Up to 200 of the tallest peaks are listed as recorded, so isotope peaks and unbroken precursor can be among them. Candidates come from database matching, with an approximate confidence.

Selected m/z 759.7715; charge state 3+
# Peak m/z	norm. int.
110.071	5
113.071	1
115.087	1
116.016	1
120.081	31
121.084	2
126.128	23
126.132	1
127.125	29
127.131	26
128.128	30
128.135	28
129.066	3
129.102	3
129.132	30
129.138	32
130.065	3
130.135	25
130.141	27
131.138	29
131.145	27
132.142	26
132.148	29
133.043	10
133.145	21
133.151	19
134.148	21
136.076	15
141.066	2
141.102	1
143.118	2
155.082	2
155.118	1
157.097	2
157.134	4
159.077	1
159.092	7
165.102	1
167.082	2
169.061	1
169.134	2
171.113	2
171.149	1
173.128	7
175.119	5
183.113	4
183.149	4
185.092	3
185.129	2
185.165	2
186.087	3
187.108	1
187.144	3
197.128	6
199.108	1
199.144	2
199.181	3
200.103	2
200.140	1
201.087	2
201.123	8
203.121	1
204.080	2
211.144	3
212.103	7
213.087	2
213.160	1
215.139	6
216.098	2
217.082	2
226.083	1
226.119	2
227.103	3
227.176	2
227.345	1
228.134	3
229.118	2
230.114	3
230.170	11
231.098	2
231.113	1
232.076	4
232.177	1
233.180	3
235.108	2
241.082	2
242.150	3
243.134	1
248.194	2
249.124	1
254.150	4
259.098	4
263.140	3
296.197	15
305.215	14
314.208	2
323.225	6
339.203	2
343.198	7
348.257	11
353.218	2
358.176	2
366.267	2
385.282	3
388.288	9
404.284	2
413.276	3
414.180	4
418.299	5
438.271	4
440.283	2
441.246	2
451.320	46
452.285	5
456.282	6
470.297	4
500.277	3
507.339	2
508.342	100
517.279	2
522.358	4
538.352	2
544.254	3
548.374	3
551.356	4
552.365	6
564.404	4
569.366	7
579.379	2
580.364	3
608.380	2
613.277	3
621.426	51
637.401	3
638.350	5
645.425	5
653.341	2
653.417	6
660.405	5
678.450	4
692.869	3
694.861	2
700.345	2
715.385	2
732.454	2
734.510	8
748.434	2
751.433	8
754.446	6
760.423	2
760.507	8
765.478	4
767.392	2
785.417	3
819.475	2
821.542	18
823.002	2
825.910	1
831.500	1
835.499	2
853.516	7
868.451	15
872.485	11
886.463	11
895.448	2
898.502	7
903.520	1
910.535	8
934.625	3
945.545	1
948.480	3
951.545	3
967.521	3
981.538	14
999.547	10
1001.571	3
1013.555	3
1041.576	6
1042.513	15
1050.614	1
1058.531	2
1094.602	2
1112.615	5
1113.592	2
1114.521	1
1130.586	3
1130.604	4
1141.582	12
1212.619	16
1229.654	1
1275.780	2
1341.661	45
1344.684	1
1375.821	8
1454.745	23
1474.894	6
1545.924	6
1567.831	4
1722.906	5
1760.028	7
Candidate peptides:
- ITVVGVGQVGMAC(cam)AISILGK(tmtpro): 99%
Formula: C94[13C]7H178N24[15N]2O28S2 | Monoisotopic mass: 2276.2921 Da | Mass error: +0.3 ppm | Intensity explained: 54% | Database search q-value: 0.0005 | Stretches of unproven order: I1-T2, G7-Q8, C13-A14
Fragment annotation:
m/z 126.128: reporter ion
m/z 126.132: reporter ion
m/z 127.125: reporter ion
m/z 127.131: reporter ion
m/z 128.128: reporter ion
m/z 128.135: reporter ion
m/z 129.132: reporter ion
m/z 129.138: reporter ion
m/z 130.135: reporter ion
m/z 130.141: reporter ion
m/z 131.138: reporter ion
m/z 131.145: reporter ion
m/z 132.142: reporter ion
m/z 132.148: reporter ion
m/z 133.043: imm C(cam)
m/z 133.145: reporter ion
m/z 133.151: reporter ion
m/z 134.148: reporter ion
m/z 187.144: a2
m/z 197.128: b2-H2O
m/z 215.139: b2
m/z 296.197: b3-H2O
m/z 305.215: whole tag
m/z 314.208: b3
m/z 385.282: a4
m/z 413.276: b4
m/z 451.320: y1
m/z 452.285: b5-H2O
m/z 470.297: b5
m/z 508.342: y2
m/z 551.356: b6-H2O
m/z 569.366: b6
m/z 608.380: b7-H2O
m/z 621.426: y3
m/z 734.510: y4
m/z 754.446: b8
m/z 821.542: y5
m/z 835.499: b9-H2O
m/z 853.516: b9
m/z 910.535: b10
m/z 934.625: y6
m/z 1041.576: b11
m/z 1094.602: b12-H2O
m/z 1112.615: b12

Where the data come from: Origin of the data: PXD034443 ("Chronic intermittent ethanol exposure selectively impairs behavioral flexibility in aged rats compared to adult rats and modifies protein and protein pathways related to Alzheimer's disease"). Sampled organism(s): Rattus norvegicus. The sample: material: hippocampus; time: young adult (8 weeks old at start); tmt mix: ethanol gavage and water gavage rats; fraction: 19. Peptides were produced with trypsin as the protease. Instrument of acquisition: Q Exactive HF.